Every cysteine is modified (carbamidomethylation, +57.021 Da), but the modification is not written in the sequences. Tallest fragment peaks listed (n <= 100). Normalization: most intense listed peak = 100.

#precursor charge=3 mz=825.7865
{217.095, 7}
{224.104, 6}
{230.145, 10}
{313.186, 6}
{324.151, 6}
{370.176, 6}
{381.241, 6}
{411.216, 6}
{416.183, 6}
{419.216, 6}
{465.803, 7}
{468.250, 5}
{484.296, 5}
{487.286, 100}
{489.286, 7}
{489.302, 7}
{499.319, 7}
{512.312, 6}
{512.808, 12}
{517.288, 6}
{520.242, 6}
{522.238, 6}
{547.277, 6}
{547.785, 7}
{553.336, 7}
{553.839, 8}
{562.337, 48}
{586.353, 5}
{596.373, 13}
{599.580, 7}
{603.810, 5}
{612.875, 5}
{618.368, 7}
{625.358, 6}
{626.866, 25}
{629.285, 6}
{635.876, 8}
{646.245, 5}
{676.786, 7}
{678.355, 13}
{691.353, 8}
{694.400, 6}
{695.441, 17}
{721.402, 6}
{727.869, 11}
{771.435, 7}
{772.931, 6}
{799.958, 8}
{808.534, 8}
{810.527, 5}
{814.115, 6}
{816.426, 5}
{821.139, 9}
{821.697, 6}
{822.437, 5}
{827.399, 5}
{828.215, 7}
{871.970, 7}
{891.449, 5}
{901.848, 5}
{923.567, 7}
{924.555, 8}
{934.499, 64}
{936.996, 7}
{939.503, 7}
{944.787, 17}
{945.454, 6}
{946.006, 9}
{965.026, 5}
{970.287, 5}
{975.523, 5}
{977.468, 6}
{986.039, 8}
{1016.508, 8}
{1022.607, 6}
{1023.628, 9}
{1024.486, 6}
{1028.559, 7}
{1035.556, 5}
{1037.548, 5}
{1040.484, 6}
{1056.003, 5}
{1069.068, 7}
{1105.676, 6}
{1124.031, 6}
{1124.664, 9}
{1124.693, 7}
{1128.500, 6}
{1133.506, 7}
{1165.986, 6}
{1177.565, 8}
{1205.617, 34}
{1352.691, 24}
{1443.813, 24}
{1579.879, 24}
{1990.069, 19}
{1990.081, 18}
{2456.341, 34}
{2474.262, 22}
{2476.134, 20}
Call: GVTKPIVLDVTFN[+0.9840]GVGSGFVPGSVK (highly likely)
Modified residues: deamidation on N13; Precursor mass error: -1.8 ppm; Matched intensity: 40%; Bond coverage: 13 of 24; Protein: YceI-family periplasmic protein (CCNA_03503, A0A0H3CBR8); Position in protein: 151-175; Organism: Caulobacter vibrioides; Order not shown by the fragments: G1-I6, N13-G14, S17-G18, P21-K25
Peak assignments: 487.286 y5, 586.353 y6, 934.499 y10, 517.288 y11^2+, 1205.617 y13, 1352.691 y14, 596.373 b6, 695.441 b7, 808.534 b8, 923.567 b9, 1022.607 b10, 562.337 b11^2+, 635.876 b12^2+, 771.435 b15^2+, 799.958 b16^2+, 871.970 b18^2+, 1105.676 b11-H2O, 553.336 b11-H2O^2+, 626.866 b12-H2O^2+, 936.996 b19-NH3^2+, 986.039 b20-H2O^2+, 553.839 b11-H2O^2+ iso1

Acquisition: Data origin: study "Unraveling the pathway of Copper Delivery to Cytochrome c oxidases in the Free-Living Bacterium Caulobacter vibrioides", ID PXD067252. The sample was sourced from Caulobacter vibrioides NA1000. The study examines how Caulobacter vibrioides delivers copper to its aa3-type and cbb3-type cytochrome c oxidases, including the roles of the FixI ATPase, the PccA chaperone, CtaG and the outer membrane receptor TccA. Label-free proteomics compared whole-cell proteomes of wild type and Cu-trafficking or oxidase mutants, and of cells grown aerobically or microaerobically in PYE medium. Sample conditions: strain: NA1000; material: whole cells. Proteins were digested with trypsin. Data acquired on timsTOF Pro.